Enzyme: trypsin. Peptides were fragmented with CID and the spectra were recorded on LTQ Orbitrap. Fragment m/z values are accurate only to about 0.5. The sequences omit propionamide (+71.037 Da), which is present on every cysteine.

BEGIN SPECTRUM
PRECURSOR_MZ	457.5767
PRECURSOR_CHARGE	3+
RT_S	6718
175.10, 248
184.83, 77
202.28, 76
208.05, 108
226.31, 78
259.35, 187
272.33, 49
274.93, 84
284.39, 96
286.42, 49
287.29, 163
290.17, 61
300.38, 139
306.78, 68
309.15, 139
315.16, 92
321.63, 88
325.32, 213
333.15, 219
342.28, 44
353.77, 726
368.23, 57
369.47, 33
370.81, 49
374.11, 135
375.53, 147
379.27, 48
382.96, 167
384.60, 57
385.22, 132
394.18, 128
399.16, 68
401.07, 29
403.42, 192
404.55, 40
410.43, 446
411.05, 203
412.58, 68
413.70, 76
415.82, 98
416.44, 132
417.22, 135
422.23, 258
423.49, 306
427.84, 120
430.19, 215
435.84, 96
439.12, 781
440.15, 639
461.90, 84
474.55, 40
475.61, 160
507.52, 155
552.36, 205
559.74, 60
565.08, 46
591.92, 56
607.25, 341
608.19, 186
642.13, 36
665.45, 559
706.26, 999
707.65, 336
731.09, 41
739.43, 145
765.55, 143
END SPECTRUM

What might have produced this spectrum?
KSFEDVLEYLK (prob. 95%)

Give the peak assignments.
333.15 -> y5++; 353.77 -> b6++; 382.96 -> y6++; 410.43 -> b7++; 423.49 -> y3; 552.36 -> y4; 607.25 -> b5; 665.45 -> y5; 706.26 -> b6

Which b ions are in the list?
b5, b6 and b7.

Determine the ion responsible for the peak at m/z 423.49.
At m/z 423.49: y3, corresponding to the last 3 residues (YLK), charge 1+.